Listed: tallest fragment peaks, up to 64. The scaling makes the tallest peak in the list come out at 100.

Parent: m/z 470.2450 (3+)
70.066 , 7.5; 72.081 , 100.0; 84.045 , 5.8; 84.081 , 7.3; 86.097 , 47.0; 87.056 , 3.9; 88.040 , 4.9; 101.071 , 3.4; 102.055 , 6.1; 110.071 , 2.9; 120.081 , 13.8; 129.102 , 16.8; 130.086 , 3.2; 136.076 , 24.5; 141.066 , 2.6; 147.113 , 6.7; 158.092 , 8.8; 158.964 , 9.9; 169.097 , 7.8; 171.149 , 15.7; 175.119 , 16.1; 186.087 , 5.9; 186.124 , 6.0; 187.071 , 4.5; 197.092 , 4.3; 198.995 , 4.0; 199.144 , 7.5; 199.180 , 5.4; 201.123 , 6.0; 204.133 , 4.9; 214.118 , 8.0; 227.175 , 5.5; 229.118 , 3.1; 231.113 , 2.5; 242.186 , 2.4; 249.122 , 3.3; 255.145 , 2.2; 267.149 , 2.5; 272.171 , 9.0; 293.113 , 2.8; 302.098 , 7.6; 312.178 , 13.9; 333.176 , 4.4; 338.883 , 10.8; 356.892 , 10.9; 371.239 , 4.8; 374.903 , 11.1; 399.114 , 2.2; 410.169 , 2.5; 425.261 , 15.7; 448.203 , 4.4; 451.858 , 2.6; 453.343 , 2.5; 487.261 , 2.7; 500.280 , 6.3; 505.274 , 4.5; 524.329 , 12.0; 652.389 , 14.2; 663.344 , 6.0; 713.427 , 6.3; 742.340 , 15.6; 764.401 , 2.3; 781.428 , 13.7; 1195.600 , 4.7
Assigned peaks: y1 = 175.119 | y2 = 312.178 | y3 = 425.261 | y4 = 524.329 | y5 = 652.389 | y6 = 781.428 | y8 2+ = 505.274 | y10 = 1195.600 | b2 = 214.118 | y1-NH3 = 158.092 | y6-NH3 = 764.401 | b2-NH3 = 197.092 | a2 = 186.124 | int(NA) = 186.087 | int(AD) = 187.071 | int(DL-CO) = 201.123 | int(DL) = 229.118 | int(ADD) = 302.098 | immonium V = 72.081 | immonium E-H2O = 84.045 | immonium L/I = 86.097 | immonium N = 87.056 | immonium D = 88.040 | immonium Q = 101.071 | immonium E = 102.055 | immonium H = 110.071
Proposed sequence: VNADDLEQVLHR
Est. probability: 99%
Competing matches: none in contention
Molecular formula: C59H97N19O21
Theoretical neutral mass: 1407.7106 Da
Explained intensity: 56%
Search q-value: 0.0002
Source protein: pyruvate, phosphate dikinase (ppdK, A0A2K5AQT5)
Residues: 373-384
Measured neutral mass: 1407.713 Da

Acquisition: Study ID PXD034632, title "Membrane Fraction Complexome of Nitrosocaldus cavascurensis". Sample organism: Candidatus Nitrosocaldus cavascurensis. Experimental condition: material: cell membrane fraction; medium: freshwater medium with 1 mM ammonium chloride and 1 mM pyruvate; setting: bioreactor batch culture at 68 °C, pH 7.0; extract: n-dodecyl-beta-D-maltoside solubilized membrane proteins, blue-native PAGE gel bands. Proteolysis: trypsin. Measured on Q Exactive HF. Processing: isotope clusters collapsed and converted to charge 1; other peaks left as measured.